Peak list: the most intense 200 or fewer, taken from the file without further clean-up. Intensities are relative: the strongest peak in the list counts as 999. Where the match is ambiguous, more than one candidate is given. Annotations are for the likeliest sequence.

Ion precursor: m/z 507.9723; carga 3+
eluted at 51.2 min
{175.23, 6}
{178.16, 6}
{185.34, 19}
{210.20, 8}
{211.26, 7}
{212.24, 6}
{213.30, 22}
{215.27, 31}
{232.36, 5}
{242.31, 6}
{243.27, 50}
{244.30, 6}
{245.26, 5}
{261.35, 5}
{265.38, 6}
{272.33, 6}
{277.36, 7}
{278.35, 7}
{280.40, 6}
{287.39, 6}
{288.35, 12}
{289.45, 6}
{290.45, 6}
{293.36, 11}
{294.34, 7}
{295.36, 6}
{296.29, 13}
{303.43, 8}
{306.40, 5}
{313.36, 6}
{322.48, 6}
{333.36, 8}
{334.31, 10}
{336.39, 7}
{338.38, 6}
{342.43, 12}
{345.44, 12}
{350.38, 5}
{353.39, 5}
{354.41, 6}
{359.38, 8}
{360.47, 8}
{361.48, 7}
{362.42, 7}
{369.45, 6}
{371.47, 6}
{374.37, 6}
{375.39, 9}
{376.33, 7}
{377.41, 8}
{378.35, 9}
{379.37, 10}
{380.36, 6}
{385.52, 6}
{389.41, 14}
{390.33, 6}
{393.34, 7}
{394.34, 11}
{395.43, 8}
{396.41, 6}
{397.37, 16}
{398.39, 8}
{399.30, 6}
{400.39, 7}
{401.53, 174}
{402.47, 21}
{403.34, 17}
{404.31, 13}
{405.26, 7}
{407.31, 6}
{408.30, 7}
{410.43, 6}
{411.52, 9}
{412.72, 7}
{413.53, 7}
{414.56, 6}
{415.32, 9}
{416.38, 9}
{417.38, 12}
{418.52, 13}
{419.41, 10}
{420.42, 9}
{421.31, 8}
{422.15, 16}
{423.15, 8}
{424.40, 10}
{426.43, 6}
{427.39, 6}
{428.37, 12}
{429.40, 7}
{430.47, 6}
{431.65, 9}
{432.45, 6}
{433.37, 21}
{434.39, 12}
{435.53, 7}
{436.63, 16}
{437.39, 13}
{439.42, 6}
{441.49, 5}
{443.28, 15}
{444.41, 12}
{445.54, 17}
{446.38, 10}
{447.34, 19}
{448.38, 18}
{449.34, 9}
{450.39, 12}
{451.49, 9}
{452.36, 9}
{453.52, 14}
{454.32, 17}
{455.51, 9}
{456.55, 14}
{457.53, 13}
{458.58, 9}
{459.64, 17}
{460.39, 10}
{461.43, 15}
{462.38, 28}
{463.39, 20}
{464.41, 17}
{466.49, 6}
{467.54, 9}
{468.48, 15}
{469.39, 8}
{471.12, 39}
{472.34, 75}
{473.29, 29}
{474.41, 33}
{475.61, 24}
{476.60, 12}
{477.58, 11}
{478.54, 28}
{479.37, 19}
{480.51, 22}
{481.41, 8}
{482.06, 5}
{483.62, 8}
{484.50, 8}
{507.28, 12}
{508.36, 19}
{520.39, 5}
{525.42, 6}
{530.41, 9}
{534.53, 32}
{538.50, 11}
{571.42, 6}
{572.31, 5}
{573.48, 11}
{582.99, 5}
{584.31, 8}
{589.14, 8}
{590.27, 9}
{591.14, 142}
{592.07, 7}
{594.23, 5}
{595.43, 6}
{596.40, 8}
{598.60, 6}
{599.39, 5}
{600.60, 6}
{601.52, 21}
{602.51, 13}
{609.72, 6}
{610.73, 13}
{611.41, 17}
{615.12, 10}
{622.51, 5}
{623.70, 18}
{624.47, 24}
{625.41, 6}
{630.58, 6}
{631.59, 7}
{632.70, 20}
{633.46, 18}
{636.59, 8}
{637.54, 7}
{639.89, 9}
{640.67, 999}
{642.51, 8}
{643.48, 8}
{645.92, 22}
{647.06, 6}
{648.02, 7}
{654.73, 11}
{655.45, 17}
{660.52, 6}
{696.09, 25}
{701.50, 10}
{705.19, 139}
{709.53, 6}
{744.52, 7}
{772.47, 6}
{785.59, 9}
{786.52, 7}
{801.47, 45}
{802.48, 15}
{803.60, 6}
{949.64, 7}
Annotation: 474.41 [y4] | 534.53 [y10 2+] | 591.14 [y11 2+ +L] | 640.67 [y12 2+ +V] | 705.19 [y13 2+ +E] | 243.27 [b2 +IE] | 696.09 [y13-H2O 2+] | 215.27 [a2]
Candidate: IEVLRPLGAVEGLR (near certain)
Formula: C68H120N20O19
Monoisotopic mass: 1520.9039 Da
Error: -5.8 ppm
Matched intensity: 40%
Residues the ladder does not order: R5-V10, E11-R14

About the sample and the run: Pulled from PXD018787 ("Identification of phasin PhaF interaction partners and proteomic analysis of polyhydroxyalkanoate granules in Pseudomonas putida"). Sample organism: Pseudomonas putida KT2440. The sample: strain: KT2440; material: PHA granules; medium: M63 nitrogen-limited minimal medium with 15 mM sodium octanoate; time: 24 hours; extract: sucrose gradient granule isolation. Digestion was done with trypsin. The instrument in this experiment was LTQ Orbitrap Velos; ions were fragmented by CID. Fragments were measured at unit resolution, so match them within 0.5 m/z.